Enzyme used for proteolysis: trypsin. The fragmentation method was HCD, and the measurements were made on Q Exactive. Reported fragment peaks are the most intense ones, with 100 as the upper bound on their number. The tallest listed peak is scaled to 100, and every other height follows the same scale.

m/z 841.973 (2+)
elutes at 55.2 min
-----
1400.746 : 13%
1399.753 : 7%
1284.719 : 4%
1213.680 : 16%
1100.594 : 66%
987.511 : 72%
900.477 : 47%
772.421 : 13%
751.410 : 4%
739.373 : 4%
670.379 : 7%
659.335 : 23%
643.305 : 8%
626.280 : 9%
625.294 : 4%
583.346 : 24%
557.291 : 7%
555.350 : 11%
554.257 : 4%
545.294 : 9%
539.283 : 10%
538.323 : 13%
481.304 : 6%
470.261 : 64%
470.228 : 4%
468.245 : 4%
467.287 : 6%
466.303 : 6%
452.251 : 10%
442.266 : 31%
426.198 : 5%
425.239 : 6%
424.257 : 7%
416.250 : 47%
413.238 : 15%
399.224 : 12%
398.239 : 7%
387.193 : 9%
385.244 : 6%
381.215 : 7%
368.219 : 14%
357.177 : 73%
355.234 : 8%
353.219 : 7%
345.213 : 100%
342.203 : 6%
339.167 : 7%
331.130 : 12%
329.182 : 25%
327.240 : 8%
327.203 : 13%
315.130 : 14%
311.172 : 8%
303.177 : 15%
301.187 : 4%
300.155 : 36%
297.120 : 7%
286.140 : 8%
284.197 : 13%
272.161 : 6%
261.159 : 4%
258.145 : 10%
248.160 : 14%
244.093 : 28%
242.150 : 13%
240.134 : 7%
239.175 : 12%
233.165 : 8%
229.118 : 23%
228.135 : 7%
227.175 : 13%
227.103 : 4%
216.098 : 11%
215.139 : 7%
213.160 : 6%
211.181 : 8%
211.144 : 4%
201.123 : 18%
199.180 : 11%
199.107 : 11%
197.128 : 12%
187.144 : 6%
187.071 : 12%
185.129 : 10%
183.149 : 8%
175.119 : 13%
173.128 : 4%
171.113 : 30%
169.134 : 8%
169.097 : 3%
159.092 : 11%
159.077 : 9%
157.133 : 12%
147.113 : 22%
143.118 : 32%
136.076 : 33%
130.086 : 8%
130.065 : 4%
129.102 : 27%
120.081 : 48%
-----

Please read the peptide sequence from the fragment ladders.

The precursor at m/z 841.973, charge 2+, has a neutral mass of 1681.931 Da.

y series | from C-terminus | start H2O + H+ (19.018):
y1 147.113: +128.095 = K
y2 248.160: +101.047 = T
y3 345.213: +97.053 = P
y4 416.250: +71.037 = A
y5 545.294: +129.044 = E
y6 659.335: +114.041 = N
y7 772.421: +113.086 = L/I
y ion 900.477: +128.056 = maybe Q, or A + G; order not shown
y ion 987.511: +87.034 = S
y ion 1100.594: +113.083 = L/I
y ion 1213.680: +113.086 = L/I
y ion 1284.719: +71.039 = A
y ion 1399.753: +115.034 = D
The whole peptide (MH+) lies 283.19 above the last y ion, matching a gap that this step does not resolve

b ions in order from the N-terminus, measured from a proton (1.007):
b2 171.113: +170.106 = maybe A + V, or G + L/I; order not shown
b3 284.197: +113.084 = L/I
b4 399.224: +115.027 = D
b5 470.261: +71.037 = A
b6 583.346: +113.085 = L/I

Result: [170.106 Da]LDALLS[128.056 Da]LNEAPTK, incomplete where a mass is shown. L = Leu or Ile.

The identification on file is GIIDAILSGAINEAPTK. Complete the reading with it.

Gap 170.106 -> GI (170.106)
Gap 128.056 -> GA (128.059)
The whole peptide comes to 1681.925 Da, against 1681.931 measured.

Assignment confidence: very strong
Labelled peaks:
ion	m/z
y1-H2O	129.102
y1-NH3	130.086
a2	143.118
y1	147.113
internal AI-CO	157.133
internal DA-CO	159.077
internal AP	169.097
b2	171.113
internal LS-CO	173.128
internal AI	185.129
internal DA	187.071
internal PT	199.107
internal II-CO	199.180
internal LS	201.123
internal SGA	216.098
internal II	227.175
internal IN	228.135
internal ID	229.118
internal LSG-H2O	240.134
internal GAI	242.150
internal NE	244.093
y2	248.160
internal LSG	258.145
b3	284.197
internal NEA-H2O	297.120
internal IDA	300.155
internal NEA	315.130
y3-H2O	327.203
internal LSGA	329.182
internal INE-H2O	339.167
internal IID	342.203
y3	345.213
internal INE	357.177
b4-H2O	381.215
internal AILS	385.244
y4-H2O	398.239
b4	399.224
internal IIDA	413.238
y4	416.250
a5	442.266
b5-H2O	452.251
b5	470.261
y5	545.294
a6	555.350
b6	583.346
y6	659.335
y7	772.421
y9	900.477
y10	987.511
y11	1100.594
y12	1213.680
y13	1284.719
y14	1399.753